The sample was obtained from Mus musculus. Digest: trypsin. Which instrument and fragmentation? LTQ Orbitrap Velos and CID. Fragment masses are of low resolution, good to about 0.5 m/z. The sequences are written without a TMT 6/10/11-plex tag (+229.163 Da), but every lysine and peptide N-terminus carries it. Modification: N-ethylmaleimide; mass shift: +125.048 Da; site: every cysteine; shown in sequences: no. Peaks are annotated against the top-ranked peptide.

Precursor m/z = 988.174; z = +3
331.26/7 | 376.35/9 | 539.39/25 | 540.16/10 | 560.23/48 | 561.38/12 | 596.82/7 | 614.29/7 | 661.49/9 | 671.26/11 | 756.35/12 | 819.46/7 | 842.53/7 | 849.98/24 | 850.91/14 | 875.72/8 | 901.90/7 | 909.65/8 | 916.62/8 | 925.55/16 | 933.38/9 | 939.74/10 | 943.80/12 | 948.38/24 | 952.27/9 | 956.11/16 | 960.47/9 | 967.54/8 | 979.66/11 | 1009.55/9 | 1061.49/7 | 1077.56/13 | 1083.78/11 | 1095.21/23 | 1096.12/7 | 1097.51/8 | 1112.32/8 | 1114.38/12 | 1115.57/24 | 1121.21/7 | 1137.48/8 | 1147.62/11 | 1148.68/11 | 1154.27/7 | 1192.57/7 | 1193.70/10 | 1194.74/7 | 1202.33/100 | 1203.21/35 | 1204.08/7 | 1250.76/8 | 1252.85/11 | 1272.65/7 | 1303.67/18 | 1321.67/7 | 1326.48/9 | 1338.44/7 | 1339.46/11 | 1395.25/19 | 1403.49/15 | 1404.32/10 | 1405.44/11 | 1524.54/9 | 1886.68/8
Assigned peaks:
y3^2 331.26
y7 1077.56
y7^2 539.39
y8 1192.57
y8^2 596.82
y9 1321.67
y13^2 875.72
y19^2 1202.33
b3 560.23
b8 1114.38
b10 1326.48
b12^2 756.35
b15^2 943.80
y20-H2O^2 1250.76
y3 or y9^2 661.49
b8-NH3 or y17^2 1097.51
b3+i 561.38
Top hit: QSDPLNDDVLLAMEDMGLDKER (probable)
Chemical formula: C119[13C]8H210N30[15N]2O44S2
Theoretical neutral mass: 2961.4829 Da
Explained intensity: 36%
Bond coverage: 9 of 21
Protein match: Serine/threonine-protein kinase SIK3 (Sik3, Q6P4S6)
Location: 341-362
Taxon: Mus musculus
Neutral mass: 2961.500 Da
Order not shown by the fragments: Q1-D3, P4-D8, L11-A12, M16-D19, K20-R22